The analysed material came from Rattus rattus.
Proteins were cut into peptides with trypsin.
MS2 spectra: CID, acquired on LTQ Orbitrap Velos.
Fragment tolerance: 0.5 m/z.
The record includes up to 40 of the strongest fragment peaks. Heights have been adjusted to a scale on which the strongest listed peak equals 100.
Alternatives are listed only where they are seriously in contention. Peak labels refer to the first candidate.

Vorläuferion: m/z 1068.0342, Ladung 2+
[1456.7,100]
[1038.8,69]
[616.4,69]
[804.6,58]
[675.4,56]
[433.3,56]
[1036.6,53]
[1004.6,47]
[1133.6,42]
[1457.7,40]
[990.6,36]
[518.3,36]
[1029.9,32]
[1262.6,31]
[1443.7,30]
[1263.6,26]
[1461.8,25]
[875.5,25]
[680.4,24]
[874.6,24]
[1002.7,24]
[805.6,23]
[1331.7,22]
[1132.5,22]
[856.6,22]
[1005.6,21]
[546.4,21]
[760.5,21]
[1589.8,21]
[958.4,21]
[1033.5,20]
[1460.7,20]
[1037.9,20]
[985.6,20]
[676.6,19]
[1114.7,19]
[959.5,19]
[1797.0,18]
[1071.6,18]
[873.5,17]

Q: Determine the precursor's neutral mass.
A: In daltons, 2134.054, from (m/z − 1.00728) × 2.

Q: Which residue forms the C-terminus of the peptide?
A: The residue is arginine (R).

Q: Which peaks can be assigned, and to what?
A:
| m/z | ion |
|---|---|
| 518.3 | y5 |
| 873.5 | y8 +AQR |
| 1002.7 | y9 +E |
| 1331.7 | y12 +AEE |
| 1460.7 | y13 +E |
| 1589.8 | y14 +E |
| 433.3 | b1 +(itraq8)-Q |
| 546.4 | b2 +L |
| 675.4 | b3 +E |
| 804.6 | b4 +E |
| 875.5 | b5 +A |
| 1004.6 | b6 +E |
| 1133.6 | b7 +E |
| 1262.6 | b8 +E |
| 1461.8 | b10 +AQ |
| 985.6 | y9-NH3 |
| 1443.7 | b10-H2O or y13-NH3 |
| 676.6 | b3+i |
| 805.6 | b4+i |
| 1005.6 | b6+i |
| 1263.6 | b8+i |

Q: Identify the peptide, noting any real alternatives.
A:
* (itraq8)-QLEEAEEEAQRANASR - 99%

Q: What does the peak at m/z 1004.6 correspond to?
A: The signal at m/z 1004.6 is annotated b6: the first 6 residues (QLEEAE), charge 1+.

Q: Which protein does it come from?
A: Myosin-9 (Myh9, Q62812, Rattus norvegicus), residues 1879 to 1894.

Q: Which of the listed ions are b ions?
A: b1, b2, b3, b4, b5, b6, b7, b8 and b10.